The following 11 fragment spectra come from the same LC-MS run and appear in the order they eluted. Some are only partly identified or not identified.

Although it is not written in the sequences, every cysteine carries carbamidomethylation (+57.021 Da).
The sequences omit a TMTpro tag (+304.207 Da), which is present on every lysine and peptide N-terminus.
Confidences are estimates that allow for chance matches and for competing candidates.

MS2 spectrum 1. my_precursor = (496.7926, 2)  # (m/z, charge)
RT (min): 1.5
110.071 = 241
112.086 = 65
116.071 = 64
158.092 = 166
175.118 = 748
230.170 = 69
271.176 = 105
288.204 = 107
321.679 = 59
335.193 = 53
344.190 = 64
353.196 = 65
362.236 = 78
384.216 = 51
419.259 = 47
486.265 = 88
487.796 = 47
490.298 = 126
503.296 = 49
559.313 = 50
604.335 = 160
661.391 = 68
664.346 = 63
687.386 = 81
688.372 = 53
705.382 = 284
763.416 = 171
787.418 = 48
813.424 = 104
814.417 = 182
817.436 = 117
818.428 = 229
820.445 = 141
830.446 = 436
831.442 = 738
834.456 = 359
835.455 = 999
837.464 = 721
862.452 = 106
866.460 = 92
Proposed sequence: unassigned

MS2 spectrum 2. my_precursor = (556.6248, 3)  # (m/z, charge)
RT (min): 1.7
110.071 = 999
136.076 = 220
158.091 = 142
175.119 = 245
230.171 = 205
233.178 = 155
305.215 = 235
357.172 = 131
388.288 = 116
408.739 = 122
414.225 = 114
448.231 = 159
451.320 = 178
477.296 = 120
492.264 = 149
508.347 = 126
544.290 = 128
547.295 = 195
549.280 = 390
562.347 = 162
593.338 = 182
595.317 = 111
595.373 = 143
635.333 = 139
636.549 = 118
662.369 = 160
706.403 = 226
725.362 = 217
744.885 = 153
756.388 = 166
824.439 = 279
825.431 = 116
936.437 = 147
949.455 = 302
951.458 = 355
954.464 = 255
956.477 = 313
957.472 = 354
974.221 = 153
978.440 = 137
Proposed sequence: EDLCNHSGK
Match confidence: fairly high
Chemical formula: C57[13C]14H116N16[15N]4O23S
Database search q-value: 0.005
Assigned peaks:
451.320  y(1)+
508.347  y(2)+
595.373  y(3)+
549.280  b(2)+
662.369  b(3)+
936.437  b(5)+
110.071  imm(H)
305.215  tag ion

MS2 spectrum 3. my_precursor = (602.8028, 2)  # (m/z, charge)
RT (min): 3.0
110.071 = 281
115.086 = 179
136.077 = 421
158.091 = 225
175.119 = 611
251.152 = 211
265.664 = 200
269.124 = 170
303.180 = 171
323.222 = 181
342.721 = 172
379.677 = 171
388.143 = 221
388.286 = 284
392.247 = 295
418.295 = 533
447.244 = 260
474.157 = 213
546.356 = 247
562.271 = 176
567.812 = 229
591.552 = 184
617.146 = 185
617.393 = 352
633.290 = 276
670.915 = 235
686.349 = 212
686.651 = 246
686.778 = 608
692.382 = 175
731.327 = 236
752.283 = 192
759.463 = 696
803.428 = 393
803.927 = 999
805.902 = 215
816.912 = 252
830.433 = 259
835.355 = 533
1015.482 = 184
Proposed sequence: no reliable match

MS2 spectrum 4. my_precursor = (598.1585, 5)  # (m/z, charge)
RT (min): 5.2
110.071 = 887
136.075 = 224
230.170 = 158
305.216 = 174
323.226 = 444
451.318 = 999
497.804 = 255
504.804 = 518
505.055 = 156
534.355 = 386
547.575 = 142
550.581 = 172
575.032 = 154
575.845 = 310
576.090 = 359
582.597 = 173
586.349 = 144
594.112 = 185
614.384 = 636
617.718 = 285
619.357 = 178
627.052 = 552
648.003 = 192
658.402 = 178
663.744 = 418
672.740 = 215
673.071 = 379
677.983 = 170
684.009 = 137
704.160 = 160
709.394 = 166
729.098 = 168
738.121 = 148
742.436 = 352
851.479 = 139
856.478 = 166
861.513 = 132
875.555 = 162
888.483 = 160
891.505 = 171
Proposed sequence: no reliable match

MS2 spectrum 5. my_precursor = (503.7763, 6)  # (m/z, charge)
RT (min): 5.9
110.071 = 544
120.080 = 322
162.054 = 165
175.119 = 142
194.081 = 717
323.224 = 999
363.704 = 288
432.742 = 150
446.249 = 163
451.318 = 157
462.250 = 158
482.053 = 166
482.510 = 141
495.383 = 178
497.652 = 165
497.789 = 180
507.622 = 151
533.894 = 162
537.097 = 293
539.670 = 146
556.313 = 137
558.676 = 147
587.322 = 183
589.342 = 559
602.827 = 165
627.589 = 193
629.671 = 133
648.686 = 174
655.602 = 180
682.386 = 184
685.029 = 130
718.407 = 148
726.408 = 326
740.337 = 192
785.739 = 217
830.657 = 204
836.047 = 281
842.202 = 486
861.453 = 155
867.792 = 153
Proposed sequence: none found

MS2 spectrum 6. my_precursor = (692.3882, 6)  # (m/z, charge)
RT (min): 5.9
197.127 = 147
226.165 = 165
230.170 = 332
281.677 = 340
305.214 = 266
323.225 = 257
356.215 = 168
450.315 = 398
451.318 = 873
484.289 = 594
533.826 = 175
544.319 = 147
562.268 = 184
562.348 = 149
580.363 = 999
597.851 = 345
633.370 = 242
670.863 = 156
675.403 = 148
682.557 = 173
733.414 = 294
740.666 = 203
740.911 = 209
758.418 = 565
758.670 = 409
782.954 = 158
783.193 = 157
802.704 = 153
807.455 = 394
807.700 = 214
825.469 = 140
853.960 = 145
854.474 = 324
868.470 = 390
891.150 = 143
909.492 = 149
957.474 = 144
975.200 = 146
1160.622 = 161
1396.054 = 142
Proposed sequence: unidentified

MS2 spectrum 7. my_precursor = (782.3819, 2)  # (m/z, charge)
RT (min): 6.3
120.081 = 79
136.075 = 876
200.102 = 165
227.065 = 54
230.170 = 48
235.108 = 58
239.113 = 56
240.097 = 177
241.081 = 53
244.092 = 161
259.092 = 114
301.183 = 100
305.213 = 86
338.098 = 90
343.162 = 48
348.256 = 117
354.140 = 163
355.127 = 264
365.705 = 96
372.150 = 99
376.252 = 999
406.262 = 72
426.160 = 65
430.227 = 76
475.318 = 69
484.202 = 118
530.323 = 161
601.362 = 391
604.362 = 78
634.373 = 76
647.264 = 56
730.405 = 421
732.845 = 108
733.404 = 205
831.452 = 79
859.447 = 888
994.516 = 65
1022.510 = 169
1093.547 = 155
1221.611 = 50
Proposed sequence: unidentified

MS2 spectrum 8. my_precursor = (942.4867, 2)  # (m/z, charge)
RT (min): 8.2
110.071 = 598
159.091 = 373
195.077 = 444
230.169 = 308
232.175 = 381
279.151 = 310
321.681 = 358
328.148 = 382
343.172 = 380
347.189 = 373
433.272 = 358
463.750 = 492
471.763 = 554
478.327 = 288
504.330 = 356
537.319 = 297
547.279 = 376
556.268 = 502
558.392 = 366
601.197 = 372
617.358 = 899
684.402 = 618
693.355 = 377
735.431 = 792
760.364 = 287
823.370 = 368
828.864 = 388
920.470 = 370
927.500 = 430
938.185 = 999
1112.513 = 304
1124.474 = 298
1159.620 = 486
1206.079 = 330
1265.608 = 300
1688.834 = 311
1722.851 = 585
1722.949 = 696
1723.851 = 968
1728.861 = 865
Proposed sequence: TSFSVGSDDELGPIR
Match confidence: low
Assigned peaks:
684.402  y(6)+

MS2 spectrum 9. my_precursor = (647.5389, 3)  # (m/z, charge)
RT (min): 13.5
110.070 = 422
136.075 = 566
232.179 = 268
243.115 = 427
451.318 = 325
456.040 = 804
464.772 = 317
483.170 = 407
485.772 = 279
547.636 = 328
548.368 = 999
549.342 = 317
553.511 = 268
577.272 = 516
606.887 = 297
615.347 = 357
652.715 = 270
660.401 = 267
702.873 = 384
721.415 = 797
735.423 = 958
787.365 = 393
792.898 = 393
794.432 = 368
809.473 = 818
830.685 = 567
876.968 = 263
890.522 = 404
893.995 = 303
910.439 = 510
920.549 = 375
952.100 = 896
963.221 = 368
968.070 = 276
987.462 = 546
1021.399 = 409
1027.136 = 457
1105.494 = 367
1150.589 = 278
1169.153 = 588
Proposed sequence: unidentified

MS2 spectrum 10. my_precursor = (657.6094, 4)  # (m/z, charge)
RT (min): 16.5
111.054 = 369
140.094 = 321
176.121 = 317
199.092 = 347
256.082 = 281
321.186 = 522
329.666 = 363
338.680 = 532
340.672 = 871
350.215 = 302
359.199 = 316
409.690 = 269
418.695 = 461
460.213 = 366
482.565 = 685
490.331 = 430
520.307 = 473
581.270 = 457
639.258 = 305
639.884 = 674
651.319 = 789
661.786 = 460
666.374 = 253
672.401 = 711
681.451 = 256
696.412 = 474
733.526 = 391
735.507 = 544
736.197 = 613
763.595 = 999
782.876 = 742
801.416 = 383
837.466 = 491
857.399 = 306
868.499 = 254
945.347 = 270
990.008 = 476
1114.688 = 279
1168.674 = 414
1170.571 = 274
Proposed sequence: unknown

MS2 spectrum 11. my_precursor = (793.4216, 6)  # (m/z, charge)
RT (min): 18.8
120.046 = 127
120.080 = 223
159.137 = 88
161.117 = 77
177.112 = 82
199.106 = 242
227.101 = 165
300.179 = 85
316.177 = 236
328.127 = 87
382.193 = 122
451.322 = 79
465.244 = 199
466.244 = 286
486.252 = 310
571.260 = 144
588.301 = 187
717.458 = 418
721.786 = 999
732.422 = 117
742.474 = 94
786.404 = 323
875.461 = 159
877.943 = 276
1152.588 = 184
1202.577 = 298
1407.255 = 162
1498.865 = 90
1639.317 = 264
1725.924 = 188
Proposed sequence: not identified

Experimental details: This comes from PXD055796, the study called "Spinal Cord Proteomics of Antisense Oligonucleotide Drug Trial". Derived from Homo sapiens. Post-mortem spinal cord tissue from C9orf72 ALS patients treated with the antisense oligonucleotide BIIB078, untreated C9orf72 ALS cases and controls was profiled by global proteomics to assess target engagement and proteome changes. Samples were TMT-multiplexed in two batches, each fractionated offline by high-pH reversed-phase chromatography. Recorded for this sample: run type: fraction series; material: spinal cord tissue; extract: high-pH reversed-phase peptide fraction; fraction: 60. The protease used was trypsin. The spectra come from Orbitrap Astral, and fragmentation was by HCD.